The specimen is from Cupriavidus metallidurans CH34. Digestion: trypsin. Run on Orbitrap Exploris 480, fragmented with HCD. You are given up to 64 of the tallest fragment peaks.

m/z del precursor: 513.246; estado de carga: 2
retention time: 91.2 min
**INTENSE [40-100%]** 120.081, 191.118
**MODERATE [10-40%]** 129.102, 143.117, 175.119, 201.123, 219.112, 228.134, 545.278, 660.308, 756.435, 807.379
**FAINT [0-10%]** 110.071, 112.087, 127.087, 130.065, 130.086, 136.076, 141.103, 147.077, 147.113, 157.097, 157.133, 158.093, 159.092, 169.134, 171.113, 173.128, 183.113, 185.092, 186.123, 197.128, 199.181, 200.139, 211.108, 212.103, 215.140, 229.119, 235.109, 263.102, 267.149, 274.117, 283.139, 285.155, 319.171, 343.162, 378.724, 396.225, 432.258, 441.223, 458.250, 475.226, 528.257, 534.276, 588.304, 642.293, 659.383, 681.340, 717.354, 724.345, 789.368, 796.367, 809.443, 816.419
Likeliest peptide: AFFDSPWR, near certain
Theoretical neutral mass: 1024.4767 Da | Share of listed intensity explained: 60% | Protein: 3-hydroxyisobutyryl-CoA hydrolase (Rmet_2022, Q1LLS5) | Species: Cupriavidus metallidurans | Precursor neutral mass: 1024.477 Da | Stretches of unproven order: A1-F2, P6-W7
Peak annotations:
mz,ion
175.12,y1
458.25,y3
545.28,y4
660.31,y5
807.38,y6
219.11,b2
158.09,y1-NH3
441.22,y3-NH3
528.26,y4-NH3
642.29,y5-H2O
789.37,y6-H2O
191.12,a2
157.10,internal SP-CO
185.09,internal SP
235.11,internal FD-CO
263.10,internal FD
112.09,R-NH3 immonium
120.08,F immonium
159.09,W immonium